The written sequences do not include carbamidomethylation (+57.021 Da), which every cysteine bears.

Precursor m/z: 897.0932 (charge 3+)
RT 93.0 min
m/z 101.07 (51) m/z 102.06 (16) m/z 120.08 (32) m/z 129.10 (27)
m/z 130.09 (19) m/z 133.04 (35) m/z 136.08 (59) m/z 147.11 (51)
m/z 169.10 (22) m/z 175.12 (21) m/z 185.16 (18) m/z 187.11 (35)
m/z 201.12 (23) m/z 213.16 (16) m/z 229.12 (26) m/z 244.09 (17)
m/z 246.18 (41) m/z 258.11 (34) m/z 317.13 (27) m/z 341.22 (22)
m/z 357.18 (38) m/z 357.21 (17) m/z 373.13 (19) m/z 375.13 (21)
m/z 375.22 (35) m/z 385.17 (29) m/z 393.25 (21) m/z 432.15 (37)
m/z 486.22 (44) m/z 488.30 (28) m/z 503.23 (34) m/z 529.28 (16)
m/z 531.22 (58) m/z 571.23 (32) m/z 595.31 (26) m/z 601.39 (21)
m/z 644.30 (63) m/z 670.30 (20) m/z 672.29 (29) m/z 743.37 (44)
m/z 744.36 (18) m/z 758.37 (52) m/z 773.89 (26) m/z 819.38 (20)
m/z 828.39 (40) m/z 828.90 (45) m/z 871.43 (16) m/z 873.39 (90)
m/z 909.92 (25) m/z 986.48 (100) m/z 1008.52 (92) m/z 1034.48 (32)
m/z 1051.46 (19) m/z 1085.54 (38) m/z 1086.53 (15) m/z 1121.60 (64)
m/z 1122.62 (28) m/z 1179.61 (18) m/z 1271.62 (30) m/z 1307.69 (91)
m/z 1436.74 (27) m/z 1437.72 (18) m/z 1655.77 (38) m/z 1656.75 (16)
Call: DVCGVLVQYPATDGEVIDYSDFVK
P(correct): 99%
Other contenders: none
Calculated mass: 2688.2629 Da; Taxon: Marchantia polymorpha; Observed mass: 2688.258 Da
Matched peaks:
| m/z | ion |
|---|---|
| 147.11 | y1 |
| 246.18 | y2 |
| 393.25 | y3 |
| 595.31 | y5 |
| 758.37 | y6 |
| 873.39 | y7 |
| 986.48 | y8 |
| 1085.54 | y9 |
| 1271.62 | y11 |
| 1655.77 | y15 |
| 828.39 | y15(2+) |
| 909.92 | y16(2+) |
| 375.13 | b3 |
| 432.15 | b4 |
| 531.22 | b5 |
| 644.30 | b6 |
| 743.37 | b7 |
| 871.43 | b8 |
| 129.10 | y1-H2O |
| 130.09 | y1-NH3 |
| 819.38 | y15-H2O(2+) |
| 187.11 | a2 |
| 503.23 | a5 |
| 169.10 | internal PA |
| 185.16 | internal VL-CO |
| 201.12 | internal EV-CO |
| 213.16 | internal VL |
| 229.12 | internal EV |
| 317.13 | internal VCG |
| 341.22 | internal LVQ |
| 385.17 | internal PATD |
| 571.23 | internal PATDGE |
| 101.07 | imm Q |
| 102.06 | imm E |
| 120.08 | imm F |
| 133.04 | imm C(cam) |
| 136.08 | imm Y |
| 828.90 | y15(2+)+i |

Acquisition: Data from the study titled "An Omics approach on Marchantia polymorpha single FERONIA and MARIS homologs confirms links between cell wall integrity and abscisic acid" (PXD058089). Organism of origin: Marchantia polymorpha. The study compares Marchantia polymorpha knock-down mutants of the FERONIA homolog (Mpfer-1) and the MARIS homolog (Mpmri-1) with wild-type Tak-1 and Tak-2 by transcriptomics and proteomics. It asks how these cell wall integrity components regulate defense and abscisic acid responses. Experimental condition: run type: fraction series; material: thallus with rhizoids; pooled conditions: Tak-1, Tak-2, Mpfer-1, Mpmri-1; extract: strong cation exchange fractionation; fraction: SCX fraction 7. The digest was prepared with trypsin. Fragmentation was carried out by HCD, with Q Exactive Plus as the instrument.